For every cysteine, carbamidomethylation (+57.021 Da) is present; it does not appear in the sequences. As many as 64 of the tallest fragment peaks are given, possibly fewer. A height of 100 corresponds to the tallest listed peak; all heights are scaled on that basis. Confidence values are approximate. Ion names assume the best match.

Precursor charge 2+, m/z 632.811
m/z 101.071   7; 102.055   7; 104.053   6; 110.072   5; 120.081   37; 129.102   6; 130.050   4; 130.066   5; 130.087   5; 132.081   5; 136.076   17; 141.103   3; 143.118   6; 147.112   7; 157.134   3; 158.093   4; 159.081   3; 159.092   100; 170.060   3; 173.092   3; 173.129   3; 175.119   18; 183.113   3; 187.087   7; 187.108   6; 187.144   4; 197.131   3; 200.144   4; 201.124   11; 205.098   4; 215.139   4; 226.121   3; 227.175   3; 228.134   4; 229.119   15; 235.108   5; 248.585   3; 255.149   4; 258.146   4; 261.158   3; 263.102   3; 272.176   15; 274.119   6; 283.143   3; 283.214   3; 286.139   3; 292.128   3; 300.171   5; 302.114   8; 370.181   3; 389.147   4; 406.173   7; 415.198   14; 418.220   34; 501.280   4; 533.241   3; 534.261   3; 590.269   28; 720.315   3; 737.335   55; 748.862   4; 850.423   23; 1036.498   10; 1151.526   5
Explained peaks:
- Imm-F, 120.081
- y1-NH3+, 158.093
- Imm-W, 159.092
- y1+, 175.119
- a2+, 201.124
- int FG, 205.098
- b2+, 229.119
- int LF, 261.158
- int WL-CO, 272.176
- int DW-CO, 274.119
- int WL, 300.171
- int DW, 302.114
- b3+, 415.198
- y3+, 418.220
- y4+, 533.241
- y5+, 590.269
- y6-NH3+, 720.315
- y6+, 737.335
- y7+, 850.423
- y8+, 1036.498
- y9+, 1151.526
Top hit: LDWLFGDGWR (firm, 99%)
Mods: none | Calculated monoisotopic mass: 1263.6037 Da | Share of listed intensity explained: 67%

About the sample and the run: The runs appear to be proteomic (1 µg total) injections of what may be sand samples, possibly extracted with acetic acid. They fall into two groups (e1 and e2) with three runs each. The proteins were cleaved with trypsin. Fragmented using HCD.